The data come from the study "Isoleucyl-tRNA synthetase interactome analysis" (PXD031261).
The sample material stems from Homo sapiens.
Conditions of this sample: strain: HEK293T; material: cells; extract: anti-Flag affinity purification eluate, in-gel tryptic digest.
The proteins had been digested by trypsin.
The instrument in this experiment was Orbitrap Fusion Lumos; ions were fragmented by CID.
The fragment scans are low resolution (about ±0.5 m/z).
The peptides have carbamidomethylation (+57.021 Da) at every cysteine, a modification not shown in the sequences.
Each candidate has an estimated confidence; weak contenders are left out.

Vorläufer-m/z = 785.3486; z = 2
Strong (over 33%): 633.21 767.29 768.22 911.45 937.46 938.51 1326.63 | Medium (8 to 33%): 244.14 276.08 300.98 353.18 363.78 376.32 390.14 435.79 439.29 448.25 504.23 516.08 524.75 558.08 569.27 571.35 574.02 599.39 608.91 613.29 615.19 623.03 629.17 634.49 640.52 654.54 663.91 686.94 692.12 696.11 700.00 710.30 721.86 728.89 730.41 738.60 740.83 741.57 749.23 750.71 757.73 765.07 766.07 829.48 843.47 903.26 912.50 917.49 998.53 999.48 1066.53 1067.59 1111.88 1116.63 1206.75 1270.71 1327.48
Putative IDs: {"DQPYEPVSPYSCK": 0.99}
PTMs: only the fixed ones
Molecular formula: C69H100N16O24S
Theoretical neutral mass: 1568.6817 Da
Precursor mass error: +0.6 ppm
Cleavages seen: 5 of 12
Source protein: Bifunctional glutamate/proline--tRNA ligase (EPRS1, P07814)
Location: 681-693
Species: Homo sapiens
Cleavage: one end was not made by the enzyme
Ions assigned: 937.46 is y8+, 938.51 is y8+ isotope, 1326.63 is y11+, 633.21 is b5+, 829.48 is b7+, 663.91 is y11++, 1066.53 is y9+, 741.57 is y6+, 1327.48 is y11+ isotope, 615.19 is b5-H2O+, 504.23 is b4+, 730.41 is b6+, 1067.59 is y9+ isotope, 244.14 is b2+